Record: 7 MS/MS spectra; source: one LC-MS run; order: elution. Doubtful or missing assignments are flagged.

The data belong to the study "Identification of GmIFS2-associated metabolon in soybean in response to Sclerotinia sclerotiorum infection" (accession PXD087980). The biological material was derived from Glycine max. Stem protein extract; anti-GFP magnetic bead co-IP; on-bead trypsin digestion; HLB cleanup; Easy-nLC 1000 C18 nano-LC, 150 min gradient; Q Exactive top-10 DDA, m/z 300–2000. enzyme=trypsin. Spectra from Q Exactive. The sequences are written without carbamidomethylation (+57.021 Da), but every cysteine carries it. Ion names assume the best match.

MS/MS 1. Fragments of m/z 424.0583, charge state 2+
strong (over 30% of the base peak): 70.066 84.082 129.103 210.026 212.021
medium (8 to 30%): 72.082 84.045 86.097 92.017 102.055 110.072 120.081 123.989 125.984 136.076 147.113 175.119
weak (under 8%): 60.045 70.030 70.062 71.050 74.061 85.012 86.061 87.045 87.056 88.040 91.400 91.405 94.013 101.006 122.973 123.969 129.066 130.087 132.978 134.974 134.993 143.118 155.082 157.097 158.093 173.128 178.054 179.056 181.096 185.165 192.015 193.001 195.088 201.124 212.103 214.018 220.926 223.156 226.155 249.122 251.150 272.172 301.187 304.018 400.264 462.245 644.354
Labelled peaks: no assignments
Hits: unidentified

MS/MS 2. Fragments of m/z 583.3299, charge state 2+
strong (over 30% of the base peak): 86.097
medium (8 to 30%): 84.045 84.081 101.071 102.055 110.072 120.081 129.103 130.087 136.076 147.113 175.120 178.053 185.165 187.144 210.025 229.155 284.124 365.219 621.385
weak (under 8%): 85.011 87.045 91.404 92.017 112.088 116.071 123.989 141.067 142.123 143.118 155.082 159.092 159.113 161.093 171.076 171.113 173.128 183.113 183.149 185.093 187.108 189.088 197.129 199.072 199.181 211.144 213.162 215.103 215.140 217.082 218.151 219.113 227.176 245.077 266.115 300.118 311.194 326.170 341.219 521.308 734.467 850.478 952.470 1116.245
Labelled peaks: E-H2O immonium at 84.05, K-NH3 immonium at 84.08, L/I immonium at 86.10, E immonium at 102.06, F immonium at 120.08, y1-H2O at 129.10, y1-NH3 at 130.09, y1 at 147.11, a2 at 187.14, b2-H2O at 197.13, b2 at 215.14, y2 at 218.15, y3 at 365.22, y5 at 521.31
Hits: {"LTTSELGVFAK": "good, 90%"}
Precursor error: +5.3 ppm
Backbone bonds with an ion: 5 of 10
Stretches of unproven order: L1-T2, T3-L6, G7-V8

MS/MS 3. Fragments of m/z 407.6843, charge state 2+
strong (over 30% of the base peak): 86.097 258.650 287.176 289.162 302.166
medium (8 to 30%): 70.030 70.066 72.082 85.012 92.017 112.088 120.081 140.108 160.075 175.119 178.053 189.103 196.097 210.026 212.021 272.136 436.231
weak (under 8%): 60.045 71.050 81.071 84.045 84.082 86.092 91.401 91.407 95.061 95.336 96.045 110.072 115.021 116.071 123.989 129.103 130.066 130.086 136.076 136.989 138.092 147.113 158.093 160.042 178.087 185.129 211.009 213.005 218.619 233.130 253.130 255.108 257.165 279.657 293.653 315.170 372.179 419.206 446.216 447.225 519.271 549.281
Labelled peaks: no assignments
Hits: unidentified

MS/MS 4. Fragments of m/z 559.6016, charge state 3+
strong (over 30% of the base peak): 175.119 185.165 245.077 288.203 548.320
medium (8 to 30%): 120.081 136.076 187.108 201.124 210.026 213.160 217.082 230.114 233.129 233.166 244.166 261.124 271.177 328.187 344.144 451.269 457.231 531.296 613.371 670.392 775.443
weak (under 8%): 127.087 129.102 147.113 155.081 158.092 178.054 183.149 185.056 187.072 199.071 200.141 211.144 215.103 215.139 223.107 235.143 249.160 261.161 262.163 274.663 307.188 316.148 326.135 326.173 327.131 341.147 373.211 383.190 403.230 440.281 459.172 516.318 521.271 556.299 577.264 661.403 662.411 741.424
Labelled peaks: no assignments
Hits: no confident match

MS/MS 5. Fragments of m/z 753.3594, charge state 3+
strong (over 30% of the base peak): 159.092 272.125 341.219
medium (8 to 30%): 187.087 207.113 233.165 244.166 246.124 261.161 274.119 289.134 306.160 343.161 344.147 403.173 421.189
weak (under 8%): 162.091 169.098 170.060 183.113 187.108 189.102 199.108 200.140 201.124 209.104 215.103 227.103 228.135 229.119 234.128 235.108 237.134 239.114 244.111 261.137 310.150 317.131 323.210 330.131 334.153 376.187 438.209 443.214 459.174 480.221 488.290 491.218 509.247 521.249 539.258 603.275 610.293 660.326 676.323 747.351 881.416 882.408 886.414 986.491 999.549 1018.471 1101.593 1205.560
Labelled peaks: no assignments
Hits: no confident match

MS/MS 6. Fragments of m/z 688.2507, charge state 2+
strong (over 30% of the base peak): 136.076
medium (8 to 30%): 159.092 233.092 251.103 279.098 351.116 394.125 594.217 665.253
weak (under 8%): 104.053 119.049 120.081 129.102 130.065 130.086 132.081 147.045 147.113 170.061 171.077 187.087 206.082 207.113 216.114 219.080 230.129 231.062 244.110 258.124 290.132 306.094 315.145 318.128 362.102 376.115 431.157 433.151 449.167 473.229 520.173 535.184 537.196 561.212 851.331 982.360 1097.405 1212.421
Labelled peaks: no assignments
Hits: no reliable match

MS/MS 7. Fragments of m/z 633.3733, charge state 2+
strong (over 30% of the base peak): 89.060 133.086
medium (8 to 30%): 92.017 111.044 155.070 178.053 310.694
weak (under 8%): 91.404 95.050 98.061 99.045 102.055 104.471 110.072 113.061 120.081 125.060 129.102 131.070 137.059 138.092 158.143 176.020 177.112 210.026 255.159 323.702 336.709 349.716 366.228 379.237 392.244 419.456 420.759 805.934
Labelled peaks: no assignments
Hits: unknown